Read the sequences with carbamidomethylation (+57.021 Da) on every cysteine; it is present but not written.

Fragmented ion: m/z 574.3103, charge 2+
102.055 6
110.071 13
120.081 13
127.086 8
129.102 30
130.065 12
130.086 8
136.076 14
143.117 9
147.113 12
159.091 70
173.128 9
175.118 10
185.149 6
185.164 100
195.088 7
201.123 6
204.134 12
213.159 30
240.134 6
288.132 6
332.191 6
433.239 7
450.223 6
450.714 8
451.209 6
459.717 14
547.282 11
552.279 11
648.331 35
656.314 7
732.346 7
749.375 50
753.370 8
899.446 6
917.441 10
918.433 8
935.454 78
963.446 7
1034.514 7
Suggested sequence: LVWTTNTQGK - 99%
Modifications: none | Molecular formula: C51H82N14O16 | Mass error: +2.4 ppm | Intensity explained: 74% | Cleavages seen: 9 of 9 | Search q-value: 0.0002 | From protein: Bulb-type lectin domain-containing protein (AXG93_2277s1050, A0A176W399) | Protein's organism: Marchantia polymorpha | Residues whose order the peaks leave open: none
Fragment annotation:
102.055 6 unassigned
110.071 13 unassigned
120.081 13 unassigned
127.086 8 unassigned
129.102 30 y1-H2O
130.065 12 unassigned
130.086 8 y1-NH3
136.076 14 unassigned
143.117 9 unassigned
147.113 12 y1
159.091 70 immonium W
173.128 9 unassigned
175.118 10 unassigned
185.149 6 unassigned
185.164 100 a2
195.088 7 unassigned
201.123 6 unassigned
204.134 12 y2
213.159 30 b2
240.134 6 unassigned
288.132 6 int(WT)
332.191 6 y3
433.239 7 y4
450.223 6 unassigned
450.714 8 unassigned
451.209 6 unassigned
459.717 14 y8-NH3 2+
547.282 11 y5
552.279 11 unassigned
648.331 35 y6
656.314 7 unassigned
732.346 7 y7-NH3
749.375 50 y7
753.370 8 unassigned
899.446 6 unassigned
917.441 10 y8-H2O
918.433 8 y8-NH3
935.454 78 y8
963.446 7 unassigned
1034.514 7 y9

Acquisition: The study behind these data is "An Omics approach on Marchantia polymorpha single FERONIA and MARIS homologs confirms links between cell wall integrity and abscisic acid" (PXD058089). The sample derives from Marchantia polymorpha. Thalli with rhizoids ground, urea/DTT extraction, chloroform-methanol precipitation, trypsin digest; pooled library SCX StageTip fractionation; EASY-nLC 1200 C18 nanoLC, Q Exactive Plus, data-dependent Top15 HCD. Peptides were produced with trypsin as the protease. Instrument used: Q Exactive Plus. Fragmentation used: HCD.